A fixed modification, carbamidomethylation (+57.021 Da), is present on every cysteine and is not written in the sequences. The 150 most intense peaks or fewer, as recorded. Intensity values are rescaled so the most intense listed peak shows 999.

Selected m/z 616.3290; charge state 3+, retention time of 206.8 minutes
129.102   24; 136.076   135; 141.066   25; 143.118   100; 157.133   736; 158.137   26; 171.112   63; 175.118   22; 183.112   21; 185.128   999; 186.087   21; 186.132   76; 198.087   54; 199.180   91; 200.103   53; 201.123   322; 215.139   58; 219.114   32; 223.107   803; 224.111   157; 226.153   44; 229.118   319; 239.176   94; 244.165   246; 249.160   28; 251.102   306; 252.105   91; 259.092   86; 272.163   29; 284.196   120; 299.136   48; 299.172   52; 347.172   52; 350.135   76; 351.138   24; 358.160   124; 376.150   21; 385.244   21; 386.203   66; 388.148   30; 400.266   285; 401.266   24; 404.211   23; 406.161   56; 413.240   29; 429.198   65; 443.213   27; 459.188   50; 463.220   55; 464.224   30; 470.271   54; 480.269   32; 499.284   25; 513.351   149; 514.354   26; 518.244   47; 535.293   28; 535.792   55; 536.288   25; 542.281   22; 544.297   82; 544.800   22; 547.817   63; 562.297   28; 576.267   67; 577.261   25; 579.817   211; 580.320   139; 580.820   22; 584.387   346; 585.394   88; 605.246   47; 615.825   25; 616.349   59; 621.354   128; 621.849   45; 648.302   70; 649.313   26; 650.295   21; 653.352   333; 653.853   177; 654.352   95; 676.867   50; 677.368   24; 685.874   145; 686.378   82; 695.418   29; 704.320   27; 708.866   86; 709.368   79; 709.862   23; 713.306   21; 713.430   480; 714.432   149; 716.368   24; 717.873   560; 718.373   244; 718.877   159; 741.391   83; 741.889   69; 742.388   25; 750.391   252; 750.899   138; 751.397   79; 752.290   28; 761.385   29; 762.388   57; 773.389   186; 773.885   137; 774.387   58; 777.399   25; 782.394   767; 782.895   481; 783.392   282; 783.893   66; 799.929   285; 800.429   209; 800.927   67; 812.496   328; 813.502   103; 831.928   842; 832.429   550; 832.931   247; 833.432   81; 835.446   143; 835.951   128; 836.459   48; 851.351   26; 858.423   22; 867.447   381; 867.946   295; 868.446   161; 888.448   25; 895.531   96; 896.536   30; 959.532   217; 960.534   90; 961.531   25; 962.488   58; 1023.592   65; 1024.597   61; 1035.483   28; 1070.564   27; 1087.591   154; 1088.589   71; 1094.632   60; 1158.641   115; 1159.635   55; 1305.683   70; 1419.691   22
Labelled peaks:
244.165 → y2 +PK
400.266 → y3 +R
513.351 → y4 +L
584.387 → y5 +A
713.430 → y6 +E
812.496 → y7 +V
959.532 → y8 +M[Oxidation]
480.269 → y8++
1087.591 → y9 +Q
544.297 → y9++
579.817 → y10++ +A
653.352 → y11++ +F
717.873 → y12++ +E
782.394 → y13++ +E
831.928 → y14++ +V
867.447 → y15++ +A
185.128 → b2 +LA
284.196 → b3 +V
413.240 → b4 +E
542.281 → b5 +E
888.448 → b8 +FAQ
1035.483 → b9 +M[Oxidation]
129.102 → y1-H2O
226.153 → y2-H2O
695.418 → y6-H2O
895.531 → y8-CH4SO
1023.592 → y9-CH4SO
1070.564 → y9-NH3
535.293 → y9-H2O++
1094.632 → y10-CH4SO
547.817 → y10-CH4SO++
621.354 → y11-CH4SO++
685.874 → y12-CH4SO++
708.866 → y12-H2O++
750.391 → y13-CH4SO++
773.389 → y13-H2O++
799.929 → y14-CH4SO++
835.446 → y15-CH4SO++
157.133 → a2
385.244 → a4
143.118 → internal AV-CO
171.112 → internal AV
200.103 → internal AQ
201.123 → internal VE-CO
219.114 → internal FA
229.118 → internal VE
259.092 → internal EE
347.172 → internal FAQ
358.160 → internal VEE
376.150 → internal M[Oxidation]VE
388.148 → internal EEF-H2O
406.161 → internal EEF
429.198 → internal AVEE
470.271 → internal EALR
158.137 → a2 iso1
186.132 → b2 iso1
401.266 → y3 iso1
514.354 → y4 iso1
544.800 → y9++ iso1
580.320 → y10++ iso1
580.820 → y10++ iso2
585.394 → y5 iso1
653.853 → y11++ iso1
654.352 → y11++ iso2
686.378 → y12-CH4SO++ iso1
709.368 → y12-H2O++ iso1
714.432 → y6 iso1
718.373 → y12++ iso1
718.877 → y12++ iso2
750.899 → y13-CH4SO++ iso1
751.397 → y13-CH4SO++ iso2
773.885 → y13-H2O++ iso1
774.387 → y13-H2O++ iso2
782.895 → y13++ iso1
783.392 → y13++ iso2
783.893 → y13++ iso3
800.429 → y14-CH4SO++ iso1
800.927 → y14-CH4SO++ iso2
813.502 → y7 iso1
832.429 → y14++ iso1
832.931 → y14++ iso2
833.432 → y14++ iso3
835.951 → y15-CH4SO++ iso1
836.459 → y15-CH4SO++ iso2
867.946 → y15++ iso1
868.446 → y15++ iso2
896.536 → y8-CH4SO iso1
960.534 → y8 iso1
961.531 → y8 iso2
1024.597 → y9-CH4SO iso1
1088.589 → y9 iso1
Match: LAVEEFAQM[Oxidation]VEALRPK [0.99]
Mods: oxidation on M9
Elemental formula: C82H135N21O25S
Calculated monoisotopic mass: 1845.9659 Da
Matched intensity: 80%
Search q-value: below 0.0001

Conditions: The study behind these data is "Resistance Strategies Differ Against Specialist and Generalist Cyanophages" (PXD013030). Experimental condition: organism: Synechococcus; treatment: uninfected. Protease for the digest: trypsin. The fragmentation method was HCD, and the measurements were made on Q Exactive.